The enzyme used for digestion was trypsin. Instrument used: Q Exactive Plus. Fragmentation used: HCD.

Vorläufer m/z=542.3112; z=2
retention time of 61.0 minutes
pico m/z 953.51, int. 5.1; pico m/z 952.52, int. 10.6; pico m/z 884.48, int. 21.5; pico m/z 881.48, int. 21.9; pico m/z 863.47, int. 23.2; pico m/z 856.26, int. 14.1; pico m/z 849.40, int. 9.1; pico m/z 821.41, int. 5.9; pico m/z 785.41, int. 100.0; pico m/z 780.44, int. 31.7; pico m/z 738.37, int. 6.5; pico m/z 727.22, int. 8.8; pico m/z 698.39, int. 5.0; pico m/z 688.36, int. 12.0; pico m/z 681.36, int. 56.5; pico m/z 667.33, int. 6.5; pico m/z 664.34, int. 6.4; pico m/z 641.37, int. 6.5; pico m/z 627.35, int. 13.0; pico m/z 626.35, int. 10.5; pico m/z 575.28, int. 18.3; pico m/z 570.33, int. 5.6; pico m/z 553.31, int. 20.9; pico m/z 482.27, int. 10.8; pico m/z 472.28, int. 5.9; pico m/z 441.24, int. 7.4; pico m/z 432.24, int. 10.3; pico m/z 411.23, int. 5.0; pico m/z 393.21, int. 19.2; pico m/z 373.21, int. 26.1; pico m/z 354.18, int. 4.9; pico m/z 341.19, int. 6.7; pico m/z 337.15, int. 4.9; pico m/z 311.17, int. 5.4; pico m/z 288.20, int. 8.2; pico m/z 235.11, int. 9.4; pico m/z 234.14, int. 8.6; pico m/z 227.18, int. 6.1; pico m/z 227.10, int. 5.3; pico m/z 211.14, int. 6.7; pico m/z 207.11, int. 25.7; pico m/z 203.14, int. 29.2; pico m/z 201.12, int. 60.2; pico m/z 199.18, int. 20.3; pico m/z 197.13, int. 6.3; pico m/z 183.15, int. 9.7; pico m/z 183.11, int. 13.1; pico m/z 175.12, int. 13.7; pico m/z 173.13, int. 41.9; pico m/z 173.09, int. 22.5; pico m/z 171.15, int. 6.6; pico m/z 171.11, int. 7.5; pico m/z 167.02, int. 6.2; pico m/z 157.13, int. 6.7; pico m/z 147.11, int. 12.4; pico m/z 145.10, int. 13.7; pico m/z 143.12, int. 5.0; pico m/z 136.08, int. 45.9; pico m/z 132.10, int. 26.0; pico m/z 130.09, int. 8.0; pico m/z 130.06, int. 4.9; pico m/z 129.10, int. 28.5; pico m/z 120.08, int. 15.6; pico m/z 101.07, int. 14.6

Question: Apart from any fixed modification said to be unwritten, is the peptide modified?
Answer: No, there is none to report.

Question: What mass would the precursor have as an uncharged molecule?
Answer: It is 1082.608 Da, since (m/z − 1.00728) × 2 gives that value.

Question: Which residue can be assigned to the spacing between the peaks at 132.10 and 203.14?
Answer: Spacing 71.04 -> alanine (A), residue mass 71.04.

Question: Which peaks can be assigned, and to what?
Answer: imm. Q at 101.07 | y1 at 132.10 | y2 at 203.14 | b7²⁺ at 341.19 | int(GPQA) at 354.18 | b4 at 411.23 | b9-H2O²⁺ at 432.24 | b9²⁺ at 441.24 | b5 at 482.27 | b6 at 553.31 | b7-NH3 at 664.34 | b7 at 681.36 | b8 at 780.44 | b9-H2O at 863.47 | b9 at 881.48 | b10 at 952.52

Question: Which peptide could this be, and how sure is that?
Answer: KGPQAAQVTAL (0.99)

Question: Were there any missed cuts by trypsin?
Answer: Number missed: 1, directly after K1.